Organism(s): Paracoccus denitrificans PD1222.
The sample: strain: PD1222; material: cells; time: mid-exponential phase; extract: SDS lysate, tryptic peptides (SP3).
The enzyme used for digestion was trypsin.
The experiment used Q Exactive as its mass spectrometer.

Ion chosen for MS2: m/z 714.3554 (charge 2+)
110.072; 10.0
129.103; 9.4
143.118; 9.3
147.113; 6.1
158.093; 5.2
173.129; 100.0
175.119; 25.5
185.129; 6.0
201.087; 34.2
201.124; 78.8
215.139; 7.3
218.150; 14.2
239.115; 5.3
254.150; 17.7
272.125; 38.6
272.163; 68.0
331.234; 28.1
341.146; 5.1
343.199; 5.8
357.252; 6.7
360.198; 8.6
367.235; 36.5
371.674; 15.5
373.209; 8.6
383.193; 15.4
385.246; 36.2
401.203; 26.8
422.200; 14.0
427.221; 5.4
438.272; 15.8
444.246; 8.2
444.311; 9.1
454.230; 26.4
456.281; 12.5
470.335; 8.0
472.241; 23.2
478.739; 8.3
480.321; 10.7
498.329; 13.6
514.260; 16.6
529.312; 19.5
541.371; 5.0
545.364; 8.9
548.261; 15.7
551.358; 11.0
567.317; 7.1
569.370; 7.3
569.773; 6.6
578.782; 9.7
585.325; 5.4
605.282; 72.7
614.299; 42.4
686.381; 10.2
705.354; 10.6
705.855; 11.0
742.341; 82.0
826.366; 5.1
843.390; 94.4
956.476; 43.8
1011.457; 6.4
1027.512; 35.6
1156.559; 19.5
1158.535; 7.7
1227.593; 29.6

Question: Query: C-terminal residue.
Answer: Arginine (R)

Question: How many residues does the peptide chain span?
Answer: Peptide length = 14 residues.

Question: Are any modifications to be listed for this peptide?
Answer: Nope.

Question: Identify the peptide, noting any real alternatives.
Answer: SIAEALTHGGMANR
Confidence in the match: confident, 99%

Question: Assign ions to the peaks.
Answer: 110.072 is imm. H, 158.093 is y1-NH3+, 173.129 is a2+, 175.119 is y1+, 185.129 is internal IA, 201.087 is internal AE, 201.124 is b2+, 215.139 is internal LT, 239.115 is internal TH, 254.150 is b3-H2O+, 272.125 is internal AEA, 272.163 is b3+, 360.198 is y3+, 371.674 is y7++, 373.209 is a4+, 383.193 is b4-H2O+, 401.203 is b4+, 422.200 is y8++, 444.246 is a5+, 454.230 is b5-H2O+, 472.241 is b5+, 478.739 is y9++, 514.260 is y10++, 548.261 is y5+, 567.317 is b6-H2O+, 569.773 is y11-H2O++, 578.782 is y11++, 585.325 is b6+, 605.282 is y6+, 614.299 is y12++, 705.354 is precursor-H2O++, 705.855 is precursor-H2O++ isotope, 742.341 is y7+, 826.366 is y8-NH3+, 843.390 is y8+, 956.476 is y9+, 1027.512 is y10+, 1156.559 is y11+, 1227.593 is y12+